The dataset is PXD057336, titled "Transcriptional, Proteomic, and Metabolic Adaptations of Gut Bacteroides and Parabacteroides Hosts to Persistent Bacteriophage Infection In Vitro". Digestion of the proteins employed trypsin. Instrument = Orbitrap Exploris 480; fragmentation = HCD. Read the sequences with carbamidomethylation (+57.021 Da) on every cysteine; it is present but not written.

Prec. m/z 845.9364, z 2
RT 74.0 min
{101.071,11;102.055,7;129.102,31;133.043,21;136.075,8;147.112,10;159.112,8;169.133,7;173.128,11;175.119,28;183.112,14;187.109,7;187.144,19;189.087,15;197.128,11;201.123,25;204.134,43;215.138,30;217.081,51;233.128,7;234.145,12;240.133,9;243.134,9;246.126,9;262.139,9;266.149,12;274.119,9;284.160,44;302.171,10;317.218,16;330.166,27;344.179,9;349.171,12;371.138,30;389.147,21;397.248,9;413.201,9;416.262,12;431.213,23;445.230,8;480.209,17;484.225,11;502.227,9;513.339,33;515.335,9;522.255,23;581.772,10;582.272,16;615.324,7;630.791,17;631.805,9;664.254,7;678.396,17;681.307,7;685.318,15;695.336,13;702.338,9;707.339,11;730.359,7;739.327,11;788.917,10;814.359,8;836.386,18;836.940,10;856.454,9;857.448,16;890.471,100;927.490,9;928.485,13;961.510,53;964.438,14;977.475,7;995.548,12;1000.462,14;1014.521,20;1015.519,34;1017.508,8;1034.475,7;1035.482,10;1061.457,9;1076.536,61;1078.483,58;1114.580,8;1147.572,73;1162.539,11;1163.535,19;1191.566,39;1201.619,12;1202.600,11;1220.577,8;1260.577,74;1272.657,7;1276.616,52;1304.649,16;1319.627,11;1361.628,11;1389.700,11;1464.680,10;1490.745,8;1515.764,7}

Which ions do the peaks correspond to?
175.119: y1, 416.262: y3, 515.335: y4, 678.396: y5, 890.471: y7, 961.510: y8, 1076.536: y9, 1147.572: y10, 1276.616: y11, 1389.700: y12, 1490.745: y13, 201.123: b2, 302.171: b3, 730.359: b7, 183.112: b2-H2O, 284.160: b3-H2O, 397.248: b4-H2O, 173.128: a2, 344.179: int(TLE), 445.230: int(TTLE), 101.071: Q immonium, 102.055: E immonium, 136.075: Y immonium

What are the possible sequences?
VTTLEADAPDYVLQR 0.99
Likely also present: EVCLLNQENIMDSK, 2+, precursor 846.90. Ions: 147.112: y1, 234.145: y2, 349.171: y3, 389.147: b3, 480.209: y4, 707.339: y6, 836.386: y7, 964.438: y8, 1078.483: y9, 1191.566: y10, 1304.649: y11, 1464.680: y12